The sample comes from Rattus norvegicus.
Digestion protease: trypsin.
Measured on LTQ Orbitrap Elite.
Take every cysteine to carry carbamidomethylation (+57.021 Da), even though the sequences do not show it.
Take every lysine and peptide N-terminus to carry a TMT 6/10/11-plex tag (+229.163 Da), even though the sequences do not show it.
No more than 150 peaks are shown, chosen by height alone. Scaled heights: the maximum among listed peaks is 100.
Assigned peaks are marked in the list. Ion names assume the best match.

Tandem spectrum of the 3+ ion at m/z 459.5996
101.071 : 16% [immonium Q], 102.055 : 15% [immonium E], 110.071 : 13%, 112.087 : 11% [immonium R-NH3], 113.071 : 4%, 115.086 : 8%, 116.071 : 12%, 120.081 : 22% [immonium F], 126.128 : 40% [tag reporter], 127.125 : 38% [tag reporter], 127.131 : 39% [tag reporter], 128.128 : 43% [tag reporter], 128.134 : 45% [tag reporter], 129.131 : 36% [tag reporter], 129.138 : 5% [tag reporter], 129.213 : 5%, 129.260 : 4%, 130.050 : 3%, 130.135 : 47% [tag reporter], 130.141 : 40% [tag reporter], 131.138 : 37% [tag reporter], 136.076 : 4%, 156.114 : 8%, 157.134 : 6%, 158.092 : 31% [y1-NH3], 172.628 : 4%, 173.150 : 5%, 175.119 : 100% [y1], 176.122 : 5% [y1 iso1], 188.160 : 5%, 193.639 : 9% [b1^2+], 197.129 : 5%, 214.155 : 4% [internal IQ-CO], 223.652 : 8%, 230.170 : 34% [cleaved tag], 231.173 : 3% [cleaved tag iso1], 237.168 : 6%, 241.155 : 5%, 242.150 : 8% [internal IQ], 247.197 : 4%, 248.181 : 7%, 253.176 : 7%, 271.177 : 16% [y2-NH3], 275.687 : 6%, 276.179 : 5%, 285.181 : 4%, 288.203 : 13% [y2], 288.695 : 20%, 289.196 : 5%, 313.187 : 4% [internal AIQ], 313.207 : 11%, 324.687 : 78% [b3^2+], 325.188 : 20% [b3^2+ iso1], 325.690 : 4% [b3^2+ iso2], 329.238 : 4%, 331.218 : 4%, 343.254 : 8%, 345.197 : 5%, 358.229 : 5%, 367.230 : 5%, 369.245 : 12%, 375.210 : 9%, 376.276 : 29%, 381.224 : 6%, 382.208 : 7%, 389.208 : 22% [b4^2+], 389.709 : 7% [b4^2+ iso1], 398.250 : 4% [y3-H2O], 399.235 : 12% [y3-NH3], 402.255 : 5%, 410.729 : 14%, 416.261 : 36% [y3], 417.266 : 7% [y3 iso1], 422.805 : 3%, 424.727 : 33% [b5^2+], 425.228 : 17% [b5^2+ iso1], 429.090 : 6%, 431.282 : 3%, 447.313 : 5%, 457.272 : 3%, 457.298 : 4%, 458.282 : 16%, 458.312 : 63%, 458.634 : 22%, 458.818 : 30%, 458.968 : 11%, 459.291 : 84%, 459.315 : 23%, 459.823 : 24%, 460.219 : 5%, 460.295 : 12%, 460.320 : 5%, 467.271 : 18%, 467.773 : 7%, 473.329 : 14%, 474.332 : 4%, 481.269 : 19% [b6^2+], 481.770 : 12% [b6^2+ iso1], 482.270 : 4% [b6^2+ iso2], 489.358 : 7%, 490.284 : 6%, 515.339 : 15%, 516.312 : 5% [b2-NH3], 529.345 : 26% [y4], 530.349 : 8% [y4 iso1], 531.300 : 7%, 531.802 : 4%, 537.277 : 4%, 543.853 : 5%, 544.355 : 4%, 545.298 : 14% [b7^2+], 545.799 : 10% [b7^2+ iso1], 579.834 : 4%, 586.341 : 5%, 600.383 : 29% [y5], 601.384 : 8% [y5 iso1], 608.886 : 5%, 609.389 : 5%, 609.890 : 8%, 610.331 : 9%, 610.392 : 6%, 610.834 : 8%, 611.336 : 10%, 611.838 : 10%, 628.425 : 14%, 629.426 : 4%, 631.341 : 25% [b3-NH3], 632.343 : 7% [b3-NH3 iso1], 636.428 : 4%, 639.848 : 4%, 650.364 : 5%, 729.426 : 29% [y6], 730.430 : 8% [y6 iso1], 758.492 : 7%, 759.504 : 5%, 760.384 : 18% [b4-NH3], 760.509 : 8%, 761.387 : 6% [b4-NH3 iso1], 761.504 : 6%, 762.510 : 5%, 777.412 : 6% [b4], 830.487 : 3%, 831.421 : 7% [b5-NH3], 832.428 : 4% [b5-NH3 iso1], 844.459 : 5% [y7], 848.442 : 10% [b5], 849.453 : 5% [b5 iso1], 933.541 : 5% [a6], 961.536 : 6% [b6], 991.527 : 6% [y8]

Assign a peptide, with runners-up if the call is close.
RFDEAIQLR, probability 0.99

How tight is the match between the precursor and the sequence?
The m/z should be 459.5998 in theory, so the error is -0.4 ppm.